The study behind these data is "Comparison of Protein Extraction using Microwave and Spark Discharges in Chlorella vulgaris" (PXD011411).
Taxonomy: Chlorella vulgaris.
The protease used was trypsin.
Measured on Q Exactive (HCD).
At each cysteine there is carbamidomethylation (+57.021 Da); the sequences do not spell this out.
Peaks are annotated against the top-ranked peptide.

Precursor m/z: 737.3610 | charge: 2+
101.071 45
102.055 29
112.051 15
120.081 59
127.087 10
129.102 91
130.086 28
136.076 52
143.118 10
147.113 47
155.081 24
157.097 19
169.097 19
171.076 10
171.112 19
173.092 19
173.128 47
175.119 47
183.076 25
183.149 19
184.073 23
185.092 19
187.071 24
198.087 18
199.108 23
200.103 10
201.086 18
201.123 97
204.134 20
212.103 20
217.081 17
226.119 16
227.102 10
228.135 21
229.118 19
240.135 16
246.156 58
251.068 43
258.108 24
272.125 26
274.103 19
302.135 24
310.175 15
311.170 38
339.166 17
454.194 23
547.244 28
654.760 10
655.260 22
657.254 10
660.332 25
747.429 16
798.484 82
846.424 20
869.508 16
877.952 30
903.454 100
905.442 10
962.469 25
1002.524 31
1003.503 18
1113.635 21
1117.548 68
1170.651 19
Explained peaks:
| m/z | ion |
|---|---|
| 175.119 | y1 +R |
| 246.156 | y2 +A |
| 547.244 | y5 +GED |
| 660.332 | y6 +L |
| 846.424 | y8 +SV |
| 903.454 | y9 +G |
| 1002.524 | y10 +V |
| 1117.548 | y11 +D |
| 201.086 | b2 +EA |
| 258.108 | b3 +G |
| 183.076 | b2-18 |
| 339.166 | b4-18 |
| 454.194 | b5-18 |
| 102.055 | a1 |
| 173.092 | a2 |
| 228.135 | internal AGV |
| 272.125 | internal GVD |
Rank 1: EAGVDVGSVLGEDAR - 99%
Molecular formula: C60H100N18O25
Calculated mass: 1472.7107 Da
Precursor error: -2.2 ppm
Bond coverage: 10 of 14
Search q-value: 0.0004
Order not shown by the fragments: E1-A2, S8-V9, G11-D13